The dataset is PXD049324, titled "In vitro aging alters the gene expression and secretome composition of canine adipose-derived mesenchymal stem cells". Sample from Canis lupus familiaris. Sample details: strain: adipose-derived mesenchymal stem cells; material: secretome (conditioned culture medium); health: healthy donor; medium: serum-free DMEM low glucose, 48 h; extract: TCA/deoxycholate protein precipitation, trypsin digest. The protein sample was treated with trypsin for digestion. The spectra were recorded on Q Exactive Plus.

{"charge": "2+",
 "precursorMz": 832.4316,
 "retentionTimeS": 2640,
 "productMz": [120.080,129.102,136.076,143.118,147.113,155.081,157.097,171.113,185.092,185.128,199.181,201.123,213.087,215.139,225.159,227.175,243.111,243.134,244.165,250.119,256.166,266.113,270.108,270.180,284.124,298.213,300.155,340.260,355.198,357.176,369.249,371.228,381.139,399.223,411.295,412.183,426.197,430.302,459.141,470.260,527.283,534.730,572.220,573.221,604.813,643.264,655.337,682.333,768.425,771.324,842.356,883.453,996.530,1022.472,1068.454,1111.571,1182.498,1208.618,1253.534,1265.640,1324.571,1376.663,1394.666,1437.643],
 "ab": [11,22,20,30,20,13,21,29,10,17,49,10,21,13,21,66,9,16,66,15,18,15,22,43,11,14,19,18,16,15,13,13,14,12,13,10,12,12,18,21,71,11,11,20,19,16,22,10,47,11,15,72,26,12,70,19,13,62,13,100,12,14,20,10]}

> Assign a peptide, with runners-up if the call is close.
- VGLEGPDIDLQGPEPK - confident

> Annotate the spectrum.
[(129.102, "a2"), (143.118, "int(GL-CO)"), (147.113, "y1"), (155.081, "int(GP)"), (157.097, "b2"), (171.113, "int(GL)"), (185.092, "int(PD-CO)"), (213.087, "int(PD)"), (215.139, "int(LE-CO)"), (243.134, "int(LE)"), (244.165, "y2"), (266.113, "int(EGP-H2O)"), (270.108, "int(GPD)"), (270.180, "b3"), (284.124, "int(EGP)"), (300.155, "int(GLE)"), (355.198, "y3-H2O"), (357.176, "int(DLQ)"), (371.228, "a4"), (399.223, "b4"), (412.183, "int(QGPE)"), (470.260, "y4"), (527.283, "y5"), (604.813, "y11^2"), (655.337, "y6"), (768.425, "y7"), (883.453, "y8"), (996.530, "y9"), (1111.571, "y10"), (1208.618, "y11"), (1265.640, "y12"), (1376.663, "y13-H2O"), (1394.666, "y13")]

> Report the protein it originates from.
AHNAK nucleoprotein (AHNAK, A0A8C0MJ24), residues 5460 to 5475.